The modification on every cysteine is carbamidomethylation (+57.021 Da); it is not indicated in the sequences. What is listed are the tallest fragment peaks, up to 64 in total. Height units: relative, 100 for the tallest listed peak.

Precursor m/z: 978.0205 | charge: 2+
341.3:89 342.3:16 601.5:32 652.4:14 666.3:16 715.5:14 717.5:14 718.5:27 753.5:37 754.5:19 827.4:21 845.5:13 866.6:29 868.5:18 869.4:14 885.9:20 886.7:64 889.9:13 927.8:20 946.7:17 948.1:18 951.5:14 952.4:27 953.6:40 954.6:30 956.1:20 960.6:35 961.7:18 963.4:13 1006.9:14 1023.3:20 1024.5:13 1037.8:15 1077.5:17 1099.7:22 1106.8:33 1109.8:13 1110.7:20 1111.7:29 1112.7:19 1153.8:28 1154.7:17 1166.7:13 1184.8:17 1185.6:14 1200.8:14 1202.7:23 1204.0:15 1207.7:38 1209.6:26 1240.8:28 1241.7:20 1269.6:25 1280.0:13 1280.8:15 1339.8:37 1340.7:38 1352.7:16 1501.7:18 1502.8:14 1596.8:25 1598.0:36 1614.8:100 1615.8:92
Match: NEADSVVESASLSVIIPPK 99%
Mass error: +0.3 ppm
Cleavages seen: 8 of 18
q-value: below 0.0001
Residues the ladder does not order: N1-V6, S9-A10, S13-I15, P17-K19
Identified fragments: y3 341.3 | b7 715.5 | y7 753.5 | y7 iso1 754.5 | b8-NH3 827.4 | y8 866.6 | y9 953.6 | y9 iso1 954.6 | y11 1111.7 | y11 iso1 1112.7 | b12 1202.7 | y12 1240.8 | y12 iso1 1241.7 | y13 1339.8 | y13 iso1 1340.7 | b15 1501.7 | b15 iso1 1502.8 | b16-H2O 1596.8 | b16 1614.8 | b16 iso1 1615.8

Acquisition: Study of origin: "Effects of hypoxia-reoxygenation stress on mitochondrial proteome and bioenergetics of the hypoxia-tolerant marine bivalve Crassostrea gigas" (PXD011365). The sample under study is from Magallana gigas. Conditions of this sample: material: gill mitochondria; extract: phosphoprotein-enriched mitochondrial proteins. The digestion used trypsin. The fragment scans are low resolution (about ±0.5 m/z).